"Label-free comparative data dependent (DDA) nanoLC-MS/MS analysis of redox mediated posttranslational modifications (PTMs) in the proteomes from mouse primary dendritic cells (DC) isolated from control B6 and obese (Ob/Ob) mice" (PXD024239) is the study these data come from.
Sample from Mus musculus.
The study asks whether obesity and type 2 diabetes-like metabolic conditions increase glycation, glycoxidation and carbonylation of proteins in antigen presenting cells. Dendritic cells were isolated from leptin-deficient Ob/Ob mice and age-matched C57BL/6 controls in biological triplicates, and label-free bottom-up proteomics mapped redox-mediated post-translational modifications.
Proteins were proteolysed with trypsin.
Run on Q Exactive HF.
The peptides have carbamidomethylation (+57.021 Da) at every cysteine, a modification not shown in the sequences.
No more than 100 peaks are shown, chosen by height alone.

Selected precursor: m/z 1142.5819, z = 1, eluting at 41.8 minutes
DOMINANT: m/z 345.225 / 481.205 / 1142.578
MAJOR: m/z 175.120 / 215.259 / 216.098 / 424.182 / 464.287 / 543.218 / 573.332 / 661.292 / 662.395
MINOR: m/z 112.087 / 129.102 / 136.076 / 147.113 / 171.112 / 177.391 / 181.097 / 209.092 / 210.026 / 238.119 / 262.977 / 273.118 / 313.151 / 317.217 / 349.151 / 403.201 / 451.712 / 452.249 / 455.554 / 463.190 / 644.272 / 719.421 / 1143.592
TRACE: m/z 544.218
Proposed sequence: (-17.03)-QPSQGPTFGIK 99%
PTMs: cyclisation to pyroglutamate on the N-terminus
Theoretical neutral mass: 1141.5768 Da
Precursor mass error: -1.9 ppm
Explained intensity: 55%
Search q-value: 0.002
Precursor neutral mass: 1141.575 Da
Ions assigned:
147.113 → y1
317.217 → y3
464.287 → y4
662.395 → y6
209.092 → b2
424.182 → b4
481.205 → b5
129.102 → y1-H2O
463.190 → b5-H2O
661.292 → b7-H2O
181.097 → a2
1142.578 → prec
171.112 → internal-GI
216.098 → internal-SQ
273.118 → internal-SQG
313.151 → internal-PSQ
403.201 → internal-GPTF